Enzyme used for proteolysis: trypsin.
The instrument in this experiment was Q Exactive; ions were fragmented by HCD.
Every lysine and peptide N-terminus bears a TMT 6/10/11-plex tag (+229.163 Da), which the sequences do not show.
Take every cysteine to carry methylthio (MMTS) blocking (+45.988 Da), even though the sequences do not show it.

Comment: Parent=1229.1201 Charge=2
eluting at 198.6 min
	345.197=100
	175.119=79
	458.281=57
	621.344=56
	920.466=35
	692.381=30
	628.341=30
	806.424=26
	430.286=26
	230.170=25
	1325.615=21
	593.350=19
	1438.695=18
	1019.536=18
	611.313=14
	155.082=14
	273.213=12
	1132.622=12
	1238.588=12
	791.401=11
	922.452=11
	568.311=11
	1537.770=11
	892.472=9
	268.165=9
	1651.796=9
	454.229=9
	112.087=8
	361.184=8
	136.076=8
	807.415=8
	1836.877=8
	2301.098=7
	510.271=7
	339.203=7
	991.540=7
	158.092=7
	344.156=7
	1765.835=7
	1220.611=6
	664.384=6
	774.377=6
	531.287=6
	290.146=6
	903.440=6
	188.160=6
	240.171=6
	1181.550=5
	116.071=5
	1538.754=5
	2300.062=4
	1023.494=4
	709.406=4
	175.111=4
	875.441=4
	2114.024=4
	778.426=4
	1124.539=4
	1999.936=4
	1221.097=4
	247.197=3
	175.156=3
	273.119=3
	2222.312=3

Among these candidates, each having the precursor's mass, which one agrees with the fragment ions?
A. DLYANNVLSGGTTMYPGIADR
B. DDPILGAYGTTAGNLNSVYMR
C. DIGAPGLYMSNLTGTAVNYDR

Answer: A
A count of matched b and y ions gives 26 for A, 3 for B and 5 for C.

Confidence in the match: very strong
Assignments:
175.119 y1
290.146 y2
361.184 y3
531.287 y5
628.341 y6
791.401 y7
922.452 y8
1023.494 y9
1124.539 y10
1181.550 y11
1238.588 y12
1325.615 y13
1438.695 y14
1537.770 y15
1651.796 y16
1765.835 y17
1836.877 y18
1999.936 y19
345.197 b1
458.281 b2
621.344 b3
692.381 b4
806.424 b5
920.466 b6
1019.536 b7
1132.622 b8
158.092 y1-NH3
273.119 y2-NH3
344.156 y3-NH3
611.313 y6-NH3
774.377 y7-NH3
903.440 b6-NH3
430.286 a2
593.350 a3
664.384 a4
778.426 a5
892.472 a6
991.540 a7
1220.611 precursor-NH3 2+
155.082 internal PG
268.165 internal PGI
339.203 internal PGIA
454.229 internal PGIAD
112.087 immonium R-NH3
136.076 immonium Y
230.170 intact tag